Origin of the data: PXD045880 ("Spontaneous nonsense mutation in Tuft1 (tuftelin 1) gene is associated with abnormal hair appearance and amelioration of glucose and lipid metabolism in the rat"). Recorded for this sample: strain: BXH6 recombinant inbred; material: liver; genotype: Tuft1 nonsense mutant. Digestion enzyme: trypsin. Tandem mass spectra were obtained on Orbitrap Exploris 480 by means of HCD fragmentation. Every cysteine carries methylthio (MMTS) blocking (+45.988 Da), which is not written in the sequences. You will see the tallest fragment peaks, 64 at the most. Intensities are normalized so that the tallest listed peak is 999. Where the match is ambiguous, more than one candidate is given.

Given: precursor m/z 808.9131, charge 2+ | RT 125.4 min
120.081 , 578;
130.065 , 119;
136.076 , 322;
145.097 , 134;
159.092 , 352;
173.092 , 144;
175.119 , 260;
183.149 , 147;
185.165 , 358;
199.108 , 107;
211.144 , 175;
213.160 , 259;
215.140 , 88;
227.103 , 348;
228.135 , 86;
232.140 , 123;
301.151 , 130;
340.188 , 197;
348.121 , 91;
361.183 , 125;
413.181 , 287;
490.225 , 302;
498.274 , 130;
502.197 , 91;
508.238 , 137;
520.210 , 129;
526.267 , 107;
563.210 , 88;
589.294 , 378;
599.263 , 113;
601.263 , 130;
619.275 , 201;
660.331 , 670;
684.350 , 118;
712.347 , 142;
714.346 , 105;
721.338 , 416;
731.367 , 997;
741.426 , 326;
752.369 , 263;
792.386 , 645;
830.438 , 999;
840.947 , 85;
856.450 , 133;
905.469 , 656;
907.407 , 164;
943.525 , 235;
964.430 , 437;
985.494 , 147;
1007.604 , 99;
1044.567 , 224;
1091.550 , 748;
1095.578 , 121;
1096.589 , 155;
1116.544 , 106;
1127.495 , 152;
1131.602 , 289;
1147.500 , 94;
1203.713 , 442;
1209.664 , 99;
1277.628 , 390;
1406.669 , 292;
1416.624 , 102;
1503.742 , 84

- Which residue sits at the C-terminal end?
  Arginine [R].

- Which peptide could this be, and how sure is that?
  IPEWWLANVACLR
Confidence: 99%

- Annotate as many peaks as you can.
  imm. W at 159.092; y1 at 175.119; a2 at 183.149; b2 at 211.144; b3 at 340.188; y6(2+) at 361.183; internal-PEW at 413.181; y4-18 at 490.225; a4 at 498.274; y4 at 508.238; b4 at 526.267; internal-PEWW at 599.263; a5 at 684.350; b5 at 712.347; y12(2+) at 752.369; y7 at 792.386; y8 at 905.469; y9 at 1091.550; y10 at 1277.628; y11 at 1406.669

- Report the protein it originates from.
  Acyl-coenzyme A synthetase ACSM3, mitochondrial (Acsm3, Q6SKG1), residues 124 to 136.